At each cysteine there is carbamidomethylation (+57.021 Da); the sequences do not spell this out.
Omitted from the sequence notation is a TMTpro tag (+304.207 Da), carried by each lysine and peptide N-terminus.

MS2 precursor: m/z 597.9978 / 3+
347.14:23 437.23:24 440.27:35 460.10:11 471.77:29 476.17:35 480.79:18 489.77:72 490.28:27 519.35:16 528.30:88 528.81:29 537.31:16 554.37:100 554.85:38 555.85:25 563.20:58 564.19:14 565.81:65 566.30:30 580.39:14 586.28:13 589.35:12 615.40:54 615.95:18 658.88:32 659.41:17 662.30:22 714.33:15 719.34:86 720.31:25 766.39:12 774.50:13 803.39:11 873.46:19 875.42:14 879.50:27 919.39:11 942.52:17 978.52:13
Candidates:
1. ALLDGVSLGVSEGDR	secure, 99%
Mods: only the fixed ones
Elemental formula: C70[13C]7H131N19[15N]2O27
Calculated mass: 1790.9699 Da
Marked peaks: 347.14 y3, 460.10 y9^2, 471.77 b7-H2O^2, 476.17 y4, 480.79 b7^2, 528.30 b8-H2O^2, 537.31 b8^2, 563.20 y5, 564.19 y5 isotope, 565.81 b9^2, 615.40 b10^2, 658.88 b11^2, 662.30 y6, 719.34 y7, 720.31 y7 isotope, 774.50 b5, 873.46 b6, 919.39 y9, 942.52 b7-H2O

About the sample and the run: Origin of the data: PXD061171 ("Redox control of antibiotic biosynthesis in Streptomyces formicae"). The analysed material came from Streptomyces formicae. Conditions of this sample: material: whole-cell biomass; medium: SFM agar; time: 5 days growth. Protease: trypsin. Mass spectrometer: Orbitrap Eclipse. Fragmentation method: CID. Fragment m/z values are accurate only to about 0.5.